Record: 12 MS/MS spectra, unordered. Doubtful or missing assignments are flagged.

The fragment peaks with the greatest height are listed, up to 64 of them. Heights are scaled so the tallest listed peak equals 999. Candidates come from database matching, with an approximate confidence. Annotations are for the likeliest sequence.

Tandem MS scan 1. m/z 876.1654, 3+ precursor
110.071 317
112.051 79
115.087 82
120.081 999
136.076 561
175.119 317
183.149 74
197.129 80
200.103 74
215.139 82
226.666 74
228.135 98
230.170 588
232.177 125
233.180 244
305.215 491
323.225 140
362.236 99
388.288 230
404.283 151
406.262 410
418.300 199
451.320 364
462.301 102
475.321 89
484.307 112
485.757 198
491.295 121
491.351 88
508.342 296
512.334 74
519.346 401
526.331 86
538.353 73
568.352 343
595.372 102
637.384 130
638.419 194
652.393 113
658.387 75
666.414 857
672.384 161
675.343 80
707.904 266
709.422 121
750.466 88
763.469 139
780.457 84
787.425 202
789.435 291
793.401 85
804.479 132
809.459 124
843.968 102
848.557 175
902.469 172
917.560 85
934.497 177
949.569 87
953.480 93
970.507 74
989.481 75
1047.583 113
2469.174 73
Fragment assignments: 451.320 (y1 +K[+304.2071]); 508.342 (y2 +G); 637.384 (y3 +E); 750.466 (y4 +L); 949.569 (y6 +QA); 491.295 (b1 +[+304.2071]-W); 462.301 (b2++ +K[+304.2071]); 526.331 (b3++ +Q); 672.384 (b5++ +YE); 707.904 (b6++ +A); 789.435 (b7++ +Y); 804.479 (y5-NH3); 136.076 (immonium Y); 305.215 (tag ion)
Call: [+304.2071]-WK[+304.2071]QYEAYVQALEGK[+304.2071] via the M+1 peak, 99%
Calculated mass: 2624.4784 Da
From protein: Pre-mRNA-splicing regulator WTAP (WTAP, Q15007)
Location: 30-43
Order taken from the database: Y4-E5, Q9-A10

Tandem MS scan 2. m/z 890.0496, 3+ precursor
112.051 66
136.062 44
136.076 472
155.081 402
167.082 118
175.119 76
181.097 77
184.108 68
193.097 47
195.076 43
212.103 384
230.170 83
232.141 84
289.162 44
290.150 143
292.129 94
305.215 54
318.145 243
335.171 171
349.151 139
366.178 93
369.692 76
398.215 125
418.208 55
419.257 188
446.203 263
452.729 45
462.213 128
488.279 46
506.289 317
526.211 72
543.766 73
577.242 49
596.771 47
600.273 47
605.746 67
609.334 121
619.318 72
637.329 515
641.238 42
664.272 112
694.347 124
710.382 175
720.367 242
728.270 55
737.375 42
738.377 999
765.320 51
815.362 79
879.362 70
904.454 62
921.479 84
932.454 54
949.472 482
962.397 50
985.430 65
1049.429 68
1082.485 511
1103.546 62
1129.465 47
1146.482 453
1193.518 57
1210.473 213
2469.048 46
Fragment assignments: 175.119 (y1 +R); 232.141 (y2 +G); 526.211 (y4 +MM[+31.9898]); 641.238 (y5 +D); 728.270 (y6 +S); 419.257 (b1 +[+304.2071]-N); 506.289 (b2 +S); 637.329 (b3 +M); 738.377 (b4 +T); 949.472 (b6 +PN); 1103.546 (b8 +PG); 488.279 (b2-H2O); 619.318 (b3-H2O); 720.367 (b4-H2O); 932.454 (b6-NH3); 609.334 (a3); 710.382 (a4); 921.479 (a6); 155.081 (PG internal); 184.108 (PN-CO internal); 212.103 (PN internal); 292.129 (YQ internal); 318.145 (PGY internal); 349.151 (GYQ internal); 366.178 (PNPG internal); 446.203 (PGYQ internal); 136.076 (immonium Y); 305.215 (tag ion)
Call: [+304.2071]-NSMTPNPGYQPSM[+15.9949]NTSDMM[+31.9898]GR, 60% / [+304.2071]-NSMTPNPGYQPSM[+15.9949]NTSDM[+31.9898]MGR, 30%
Positional isomers that this scan does not fully resolve.
From protein: AT-rich interactive domain-containing protein 1A (ARID1A, O14497)
Location: 1203-1223

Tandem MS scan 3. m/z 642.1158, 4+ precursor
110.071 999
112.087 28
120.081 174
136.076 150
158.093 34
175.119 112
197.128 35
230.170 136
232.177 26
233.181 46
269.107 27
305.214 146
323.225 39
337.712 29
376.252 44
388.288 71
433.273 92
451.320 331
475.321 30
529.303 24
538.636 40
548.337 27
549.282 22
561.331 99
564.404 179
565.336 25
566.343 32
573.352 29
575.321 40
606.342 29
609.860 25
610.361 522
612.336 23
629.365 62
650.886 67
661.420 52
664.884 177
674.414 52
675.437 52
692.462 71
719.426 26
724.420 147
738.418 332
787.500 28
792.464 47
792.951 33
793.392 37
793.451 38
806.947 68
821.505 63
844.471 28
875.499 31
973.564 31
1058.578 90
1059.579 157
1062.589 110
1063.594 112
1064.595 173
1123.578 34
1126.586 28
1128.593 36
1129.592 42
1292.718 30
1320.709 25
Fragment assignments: 451.320 (y1 +K[+304.2071]); 564.404 (y2 +L); 692.462 (y3 +Q); 821.505 (y4 +E); 433.273 (b1 +[+304.2071]-Q); 561.331 (b2 +Q); 674.414 (b3 +L); 787.500 (b4 +L); 973.564 (b6 +AD); 565.336 (b7++ +R); 629.365 (b8++ +Q); 664.884 (b9++ +A); 738.418 (b10++ +F); 806.947 (b11++ +H); 675.437 (y3-NH3); 269.107 (HM internal); 110.071 (immonium H); 112.087 (immonium R-NH3); 120.081 (immonium F); 305.214 (tag ion)
Call: [+304.2071]-QQLLADRQAFHMEQLK[+304.2071] via the M+1 peak, 99%
Calculated mass: 2563.4190 Da
From protein: SWI/SNF complex subunit SMARCC2 (SMARCC2, Q8TAQ2)
Location: 925-940
Order taken from the database: A5-D6

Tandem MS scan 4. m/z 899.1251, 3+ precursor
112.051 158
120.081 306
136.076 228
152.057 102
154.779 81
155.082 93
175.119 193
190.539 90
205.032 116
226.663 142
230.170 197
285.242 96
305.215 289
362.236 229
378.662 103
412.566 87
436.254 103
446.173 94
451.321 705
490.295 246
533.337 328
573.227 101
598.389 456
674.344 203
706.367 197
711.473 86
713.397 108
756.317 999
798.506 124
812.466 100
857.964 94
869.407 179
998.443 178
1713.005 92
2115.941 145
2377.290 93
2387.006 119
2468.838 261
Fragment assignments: 451.321 (y1 +K[+304.2071]); 598.389 (y2 +F); 711.473 (y3 +L); 798.506 (y4 +S); 362.236 (b1 +[+304.2071]-G); 490.295 (b2 +Q); 756.317 (b4 +C[+47.9847]D); 869.407 (b5 +L); 998.443 (b6 +E); 446.173 (VCNE internal); 120.081 (immonium F); 305.215 (tag ion)
Call: [+304.2071]-GQC[+47.9847]DLELINVCNENSLFK[+304.2071], 90%
Calculated mass: 2694.3490 Da
Precursor mass error: +1.7 ppm
From protein: Clathrin heavy chain 1 (CLTC, Q00610)
Location: 924-941
Order taken from the database: C3-D4, L7-N14

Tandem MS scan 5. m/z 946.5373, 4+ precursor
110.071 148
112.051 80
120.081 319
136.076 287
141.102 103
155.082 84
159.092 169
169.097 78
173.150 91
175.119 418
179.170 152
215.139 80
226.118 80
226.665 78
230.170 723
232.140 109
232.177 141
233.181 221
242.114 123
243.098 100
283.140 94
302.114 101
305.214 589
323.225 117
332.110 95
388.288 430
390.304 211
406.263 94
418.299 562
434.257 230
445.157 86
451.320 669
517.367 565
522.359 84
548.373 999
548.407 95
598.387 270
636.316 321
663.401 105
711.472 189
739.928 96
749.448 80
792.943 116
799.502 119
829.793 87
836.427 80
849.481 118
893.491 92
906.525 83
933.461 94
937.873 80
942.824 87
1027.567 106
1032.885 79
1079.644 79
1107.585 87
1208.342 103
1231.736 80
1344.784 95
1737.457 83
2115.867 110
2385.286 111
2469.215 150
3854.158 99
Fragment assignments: 451.320 (y1 +K[+304.2071]); 598.387 (y2 +F); 711.472 (y3 +L); 434.257 (b1 +[+304.2071]-E); 636.316 (b3 +SD); 836.427 (b5 +LS); 792.943 (b9++); 849.481 (b10++ +L); 1027.567 (b13++ +LQD); 406.263 (a1); 749.448 (SK[+304.2071]TQ internal); 120.081 (immonium F); 305.214 (tag ion)
Call: [+304.2071]-ESDLSSK[+304.2071]TQLLQDVQDENK[+304.2071]LFK[+304.2071] via the M+1 peak, 85%
Calculated mass: 3781.1256 Da
From protein: Kinectin (KTN1, Q86UP2)
Location: 953-974
Order taken from the database: S2-D3, L4-S5, S6-Q9, L11-D13, V14-K19

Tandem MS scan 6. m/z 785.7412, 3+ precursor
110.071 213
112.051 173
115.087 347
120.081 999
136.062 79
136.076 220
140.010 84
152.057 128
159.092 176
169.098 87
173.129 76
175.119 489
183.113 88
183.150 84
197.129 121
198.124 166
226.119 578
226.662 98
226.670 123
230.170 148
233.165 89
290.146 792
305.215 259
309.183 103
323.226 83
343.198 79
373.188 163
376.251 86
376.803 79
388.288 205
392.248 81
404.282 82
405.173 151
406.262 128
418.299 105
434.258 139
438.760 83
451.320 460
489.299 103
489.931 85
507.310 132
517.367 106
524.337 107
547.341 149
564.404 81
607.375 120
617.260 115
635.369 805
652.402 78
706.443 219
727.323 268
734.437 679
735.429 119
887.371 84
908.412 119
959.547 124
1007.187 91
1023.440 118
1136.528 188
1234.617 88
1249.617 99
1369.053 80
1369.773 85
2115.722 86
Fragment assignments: 175.119 (y1 +R); 290.146 (y2 +D); 405.173 (y3 +N[+0.9840]); 908.412 (y7); 1023.440 (y8 +D); 1136.528 (y9 +L); 1249.617 (y10 +I); 406.262 (b1 +[+304.2071]-T); 507.310 (b2 +T); 635.369 (b3 +Q); 734.437 (b4 +V); 959.547 (b6 +PQ); 489.299 (b2-H2O); 607.375 (a3); 706.443 (a4); 197.129 (VP internal); 198.124 (PQ-CO internal); 226.119 (PQ internal); 373.188 (PQF internal); 120.081 (immonium F); 305.215 (tag ion)
Call: [+304.2071]-TTQVPQFILDDFIQN[+0.9840]DR, 99%
Calculated mass: 2354.2079 Da
Precursor mass error: -2.6 ppm
From protein: ATP-dependent RNA helicase A (DHX9, Q08211)
Location: 418-434
Order taken from the database: P5-Q6, D11-Q14

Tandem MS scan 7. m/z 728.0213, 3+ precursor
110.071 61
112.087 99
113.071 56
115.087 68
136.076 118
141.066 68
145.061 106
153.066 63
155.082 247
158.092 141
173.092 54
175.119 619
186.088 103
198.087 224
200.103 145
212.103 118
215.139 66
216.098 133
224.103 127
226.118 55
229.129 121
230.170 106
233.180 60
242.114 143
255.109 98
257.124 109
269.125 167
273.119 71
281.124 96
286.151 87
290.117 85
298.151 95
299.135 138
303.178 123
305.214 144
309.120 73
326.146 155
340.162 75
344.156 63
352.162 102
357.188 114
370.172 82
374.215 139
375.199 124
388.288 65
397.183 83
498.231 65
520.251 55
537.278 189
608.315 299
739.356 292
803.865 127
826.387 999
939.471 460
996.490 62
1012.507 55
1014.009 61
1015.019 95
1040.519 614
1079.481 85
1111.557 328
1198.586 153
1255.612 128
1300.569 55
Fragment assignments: 175.119 (y1 +R); 375.199 (y3 +AE); 1079.481 (y9); 803.865 (y14++); 158.092 (y1-NH3); 286.151 (y2-H2O); 357.188 (y3-H2O); 112.087 (immonium R-NH3); 136.076 (immonium Y); 305.214 (tag ion)
Call: [+304.2071]-VGN[+0.9840]GEQGRPYPMTDAER, 50%

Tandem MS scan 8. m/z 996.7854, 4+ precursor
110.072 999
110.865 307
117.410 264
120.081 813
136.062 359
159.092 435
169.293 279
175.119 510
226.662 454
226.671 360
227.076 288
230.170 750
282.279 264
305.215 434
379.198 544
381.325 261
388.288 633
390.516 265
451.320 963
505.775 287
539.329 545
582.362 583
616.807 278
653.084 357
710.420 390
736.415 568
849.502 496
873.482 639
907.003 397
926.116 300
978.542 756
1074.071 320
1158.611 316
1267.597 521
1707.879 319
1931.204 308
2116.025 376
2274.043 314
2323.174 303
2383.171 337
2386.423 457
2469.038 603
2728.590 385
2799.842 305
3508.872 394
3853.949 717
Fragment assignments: 451.320 (y1 +K[+304.2071]); 582.362 (y2 +M); 710.420 (y3 +Q); 873.482 (y4 +Y); 505.775 (y5++ +H); 736.415 (b5); 849.502 (b6 +L); 978.542 (b7 +E); 907.003 (b11++); 110.072 (immonium H); 120.081 (immonium F); 159.092 (immonium W); 305.215 (tag ion)
Call: [+304.2071]-SSSGLLEWESK[+304.2071]SDALETLGFLNHYQMK[+304.2071] via the M+1 peak, 85% / [+304.2071]-SSSGLLEWESK[+304.2071]SDALETLGFLN[+0.9840]HYQMK[+304.2071], 5%
The 1 Da shift has two readings: isotope or deamidation.
Calculated mass: 3982.0968 Da
From protein: Heterogeneous nuclear ribonucleoprotein L (HNRNPL, P14866)
Location: 542-568
Order taken from the database: S1-L5, W8-K11, S12-N22

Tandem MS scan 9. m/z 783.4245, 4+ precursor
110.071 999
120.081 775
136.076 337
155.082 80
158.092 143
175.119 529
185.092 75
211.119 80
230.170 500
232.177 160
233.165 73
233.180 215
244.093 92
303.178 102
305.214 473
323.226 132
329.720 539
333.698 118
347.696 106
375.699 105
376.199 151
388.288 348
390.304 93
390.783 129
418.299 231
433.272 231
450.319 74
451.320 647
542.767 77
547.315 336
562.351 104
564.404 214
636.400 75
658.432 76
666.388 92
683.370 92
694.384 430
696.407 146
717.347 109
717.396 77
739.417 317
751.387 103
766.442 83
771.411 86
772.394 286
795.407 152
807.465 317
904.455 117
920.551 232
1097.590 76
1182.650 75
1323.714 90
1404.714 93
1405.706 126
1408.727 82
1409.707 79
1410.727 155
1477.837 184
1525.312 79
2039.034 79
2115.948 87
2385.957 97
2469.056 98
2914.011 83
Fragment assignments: 175.119 (y1 +R); 303.178 (y2 +Q); 1477.837 (y10); 739.417 (y10++); 433.272 (b1 +[+304.2071]-Q); 547.315 (b2 +N); 694.384 (b3 +F); 807.465 (b4 +L); 920.551 (b5 +L); 1182.650 (b7 +FD); 158.092 (y1-NH3); 666.388 (a3); 110.071 (immonium H); 120.081 (immonium F); 305.214 (tag ion)
Call: [+304.2071]-QNFLLFDMTTHPVTNTTEK[+304.2071]QR via the M+1 peak, 90%
Calculated mass: 3128.6574 Da
From protein: Golgi phosphoprotein 3-like (GOLPH3L, Q9H4A5)
Location: 178-198
Order taken from the database: F6-D7, M8-H11, P12-K19

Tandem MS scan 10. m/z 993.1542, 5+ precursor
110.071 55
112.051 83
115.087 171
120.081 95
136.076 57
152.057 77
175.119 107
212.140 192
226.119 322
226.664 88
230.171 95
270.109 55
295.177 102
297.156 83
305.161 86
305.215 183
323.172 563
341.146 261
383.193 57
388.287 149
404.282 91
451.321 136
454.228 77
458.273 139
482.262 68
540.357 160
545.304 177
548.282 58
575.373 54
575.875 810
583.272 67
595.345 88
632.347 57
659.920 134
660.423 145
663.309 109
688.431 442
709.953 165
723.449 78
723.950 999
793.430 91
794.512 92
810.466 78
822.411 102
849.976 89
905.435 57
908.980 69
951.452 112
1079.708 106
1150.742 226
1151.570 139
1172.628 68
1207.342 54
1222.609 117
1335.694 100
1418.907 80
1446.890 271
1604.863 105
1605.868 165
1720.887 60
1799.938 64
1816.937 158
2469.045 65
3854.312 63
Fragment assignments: 175.119 (y1 +R); 458.273 (y4 +PVS); 545.304 (y5 +S); 822.411 (y7 +NY); 951.452 (y8 +E); 1151.570 (y10 +SL); 1222.609 (y11 +A); 1335.694 (y12 +I); 1604.863 (y15 +GLV); 1816.937 (y17 +PN[+0.9840]); 908.980 (y17++); 404.282 (b1 +[+304.2071]-V); 1079.708 (b5); 540.357 (b5++); 1150.742 (b6 +A); 575.875 (b6++); 659.920 (b8++ +PA); 688.431 (b9++ +G); 1446.890 (b10 +A); 723.950 (b10++); 1418.907 (a10); 226.119 (PQ internal); 270.109 (PN[+0.9840]G internal); 297.156 (APAG internal); 323.172 (PPQ internal); 341.146 (PQD internal); 383.193 (LPN[+0.9840]G internal); 454.228 (PQDL internal); 482.262 (PN[+0.9840]GLV internal); 548.282 (PPQPQ internal); 583.272 (PQDLE internal); 595.345 (PN[+0.9840]GLVI internal); 663.309 (PPQPQD internal); 794.512 (FTK[+304.2071]L internal); 810.466 (EFTK[+304.2071] internal); 120.081 (immonium F); 136.076 (immonium Y); 305.215 (tag ion); 660.423 (b8++ iso1); 1605.868 (y15 iso1)
Call: [+304.2071]-VK[+304.2071]ATAAPAGAPPQPQDLEFTK[+304.2071]LPN[+0.9840]GLVIASLENYSPVSR via the M+1 peak, 90%
Calculated mass: 4959.7531 Da
From protein: Cytochrome b-c1 complex subunit 2, mitochondrial (UQCRC2, P22695)
Location: 22-60
Order taken from the database: K2-A5, P7-A8, P11-L22, P23-N24, G25-V27, S30-L31, N33-Y34, P36-S38

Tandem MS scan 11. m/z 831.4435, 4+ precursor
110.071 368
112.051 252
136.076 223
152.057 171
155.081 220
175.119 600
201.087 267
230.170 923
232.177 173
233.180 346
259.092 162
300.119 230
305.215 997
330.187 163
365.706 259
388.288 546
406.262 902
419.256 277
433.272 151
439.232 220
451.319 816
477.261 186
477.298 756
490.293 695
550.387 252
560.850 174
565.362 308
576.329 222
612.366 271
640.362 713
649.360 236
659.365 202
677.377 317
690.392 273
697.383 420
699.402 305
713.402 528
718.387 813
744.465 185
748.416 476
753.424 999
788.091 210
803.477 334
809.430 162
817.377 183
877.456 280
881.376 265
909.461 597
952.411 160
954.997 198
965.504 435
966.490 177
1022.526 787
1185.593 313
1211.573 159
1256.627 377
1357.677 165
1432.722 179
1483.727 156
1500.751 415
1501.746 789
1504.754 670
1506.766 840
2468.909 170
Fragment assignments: 451.319 (y1 +K[+304.2071]); 550.387 (y2 +V); 744.465 (y4 +GH); 330.187 (y6+++ +EN[+0.9840]); 477.261 (b2 +[+304.2071]-GD); 576.329 (b3 +V); 677.377 (b4 +T); 748.416 (b5 +A); 877.456 (b6 +E); 659.365 (b4-H2O); 110.071 (immonium H); 305.215 (tag ion)
Call: [+304.2071]-GDVTAEEAAGASPAK[+304.2071]ANGQEN[+0.9840]GHVK[+304.2071] via the M+1 peak, 45% / [+304.2071]-GDVTAEEAAGASPAK[+304.2071]AN[+0.9840]GQENGHVK[+304.2071] via the M+1 peak, 25% / [+304.2071]-GDVTAEEAAGASPAK[+304.2071]ANGQENGHVK[+304.2071] via the M+2 peak, 15%
The 1 Da shift has two readings: isotope or deamidation.
From protein: MARCKS-related protein (MARCKSL1, P49006)
Location: 11-35

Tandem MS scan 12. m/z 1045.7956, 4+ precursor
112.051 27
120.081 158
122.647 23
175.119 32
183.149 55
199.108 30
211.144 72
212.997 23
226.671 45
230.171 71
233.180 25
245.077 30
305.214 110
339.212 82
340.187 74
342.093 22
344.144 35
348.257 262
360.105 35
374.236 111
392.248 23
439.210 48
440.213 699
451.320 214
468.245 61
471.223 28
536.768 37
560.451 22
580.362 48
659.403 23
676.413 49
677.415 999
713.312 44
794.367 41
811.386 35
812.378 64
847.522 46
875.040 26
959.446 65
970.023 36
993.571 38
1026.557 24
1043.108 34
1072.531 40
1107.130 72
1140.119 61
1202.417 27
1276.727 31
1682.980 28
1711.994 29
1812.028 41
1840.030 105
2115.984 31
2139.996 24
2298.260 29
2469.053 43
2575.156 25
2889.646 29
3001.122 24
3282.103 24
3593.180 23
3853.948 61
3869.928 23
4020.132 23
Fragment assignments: 451.320 (y1 +K[+304.2071]); 580.362 (y2 +E); 677.415 (y3 +P); 339.212 (y3++); 847.522 (y5 +GL); 440.213 (b1 +[+304.2071]-C[+31.9898]); 713.312 (b4 +SEG); 812.378 (b5 +V); 959.446 (b6 +F); 1072.531 (b7 +L); 1140.119 (b18++); 659.403 (y3-H2O); 794.367 (b5-H2O); 183.149 (PL-CO internal); 199.108 (TP internal); 211.144 (PL internal); 245.077 (DE internal); 340.187 (EPL internal); 342.093 (DDE-H2O internal); 344.144 (LDD internal); 360.105 (DDE internal); 468.245 (PLEQ internal); 120.081 (immonium F); 305.214 (tag ion)
Call: [+304.2071]-C[+31.9898]SEGVFLLTTTPRPVIVEPLEQLDDEDGLPEK[+304.2071], 40%

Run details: In terms of species, the sample is from Homo sapiens. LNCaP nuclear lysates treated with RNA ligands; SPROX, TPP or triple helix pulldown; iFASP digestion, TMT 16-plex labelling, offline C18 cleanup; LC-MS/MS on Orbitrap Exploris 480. The sample: strain: LNCaP; material: nuclear lysate. Digest: trypsin. Instrument: Orbitrap Exploris 480; fragmentation: HCD.